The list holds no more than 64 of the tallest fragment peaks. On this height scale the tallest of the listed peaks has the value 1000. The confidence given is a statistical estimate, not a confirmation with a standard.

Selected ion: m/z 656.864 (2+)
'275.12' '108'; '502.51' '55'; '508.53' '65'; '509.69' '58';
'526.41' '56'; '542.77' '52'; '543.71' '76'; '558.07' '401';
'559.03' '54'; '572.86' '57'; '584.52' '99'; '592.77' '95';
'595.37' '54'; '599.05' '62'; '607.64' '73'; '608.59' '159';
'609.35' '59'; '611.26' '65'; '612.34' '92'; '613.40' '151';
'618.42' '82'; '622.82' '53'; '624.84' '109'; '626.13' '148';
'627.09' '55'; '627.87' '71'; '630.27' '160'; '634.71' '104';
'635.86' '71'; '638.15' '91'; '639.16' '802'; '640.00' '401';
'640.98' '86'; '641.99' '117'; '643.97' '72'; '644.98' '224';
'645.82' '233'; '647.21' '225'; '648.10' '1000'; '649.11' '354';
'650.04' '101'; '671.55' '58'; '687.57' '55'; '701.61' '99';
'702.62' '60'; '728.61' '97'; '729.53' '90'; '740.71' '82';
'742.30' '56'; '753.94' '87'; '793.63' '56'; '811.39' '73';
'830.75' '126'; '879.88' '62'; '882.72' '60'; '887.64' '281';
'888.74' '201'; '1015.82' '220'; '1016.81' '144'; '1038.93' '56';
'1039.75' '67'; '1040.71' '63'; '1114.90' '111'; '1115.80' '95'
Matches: {"VVVQGEGAAAGVAGK": 0.99}
Share of listed intensity explained: 38%
Neutral mass: 1311.713 Da
Residues the ladder does not order: G7-A8, G11-V12, A13-K15
Peak identities: 502.51 [y6]; 508.53 [y12++]; 558.07 [y13++]; 584.52 [a6]; 607.64 [y14++]; 612.34 [b6]; 648.10 [precursor-H2O++]; 701.61 [y9]; 740.71 [b8]; 793.63 [b9-H2O]; 830.75 [y10]; 882.72 [b10]; 887.64 [y11]; 888.74 [y11 isotope]; 1015.82 [y12]; 1016.81 [y12 isotope]; 1038.93 [b12]; 1114.90 [y13]; 1115.80 [y13 isotope]

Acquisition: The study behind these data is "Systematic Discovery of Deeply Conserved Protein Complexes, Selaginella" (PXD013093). The sample material stems from Selaginella moellendorffii. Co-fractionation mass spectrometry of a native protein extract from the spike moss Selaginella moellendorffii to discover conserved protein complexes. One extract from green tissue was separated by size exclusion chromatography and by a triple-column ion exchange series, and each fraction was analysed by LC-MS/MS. Conditions of this sample: run type: fraction series; material: green tissue; extract: native protein extract, size exclusion chromatography; fraction: SEC fraction 06. The digestion used trypsin. Instrument of acquisition: Orbitrap Fusion Lumos. Fragment tolerance: 0.5 m/z.